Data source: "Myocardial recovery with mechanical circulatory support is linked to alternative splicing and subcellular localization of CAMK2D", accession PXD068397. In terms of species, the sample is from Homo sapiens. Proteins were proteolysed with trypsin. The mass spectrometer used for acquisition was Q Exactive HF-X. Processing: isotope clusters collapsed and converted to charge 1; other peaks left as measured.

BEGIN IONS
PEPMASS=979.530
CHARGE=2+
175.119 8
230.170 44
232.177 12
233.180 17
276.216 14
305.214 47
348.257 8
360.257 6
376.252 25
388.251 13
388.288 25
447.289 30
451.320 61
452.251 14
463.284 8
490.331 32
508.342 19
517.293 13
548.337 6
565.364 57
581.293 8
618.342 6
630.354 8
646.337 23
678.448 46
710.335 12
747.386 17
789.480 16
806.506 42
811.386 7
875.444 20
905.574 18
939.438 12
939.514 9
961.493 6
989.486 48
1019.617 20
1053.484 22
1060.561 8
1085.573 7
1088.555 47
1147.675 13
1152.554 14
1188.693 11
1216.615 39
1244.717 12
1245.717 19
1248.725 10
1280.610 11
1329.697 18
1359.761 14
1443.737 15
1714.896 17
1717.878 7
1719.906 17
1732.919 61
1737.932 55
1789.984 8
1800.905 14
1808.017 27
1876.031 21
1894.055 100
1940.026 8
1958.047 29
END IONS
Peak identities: y1 (451.320), y2 (565.364), b6-CH4SO (989.486), b7-CH4SO (1088.555), cleaved tag (305.214), y3 (678.448), y4 (806.506), b8-CH4SO (1216.615), p (1958.047), b3-CH4SO (646.337), b6 (1053.484), b5-CH4SO (875.444), y6 (1019.617), y5 (905.574), b9-CH4SO (1329.697), b4-CH4SO (747.386), y4-NH3 (789.480), b10-CH4SO (1443.737), y9-H2O (1359.761), b7 (1152.554), b1 (452.251), y7 (1147.675), b2-CH4SO (517.293), b3 (710.335), b5 (939.438), b8 (1280.610), y8 (1248.725), b2 (581.293), b4 (811.386), y2-NH3 (548.337)
Sequences that fit:
- [TMTpro]-M[Oxidation]EETQNVQLNK[TMTpro] [almost certain]
Intensity explained: 51%
Bond coverage: 10 of 10
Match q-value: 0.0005
Protein match: Vacuolar protein sorting-associated protein 37B (VPS37B, Q9H9H4)
Residues: 35-45
Species: Homo sapiens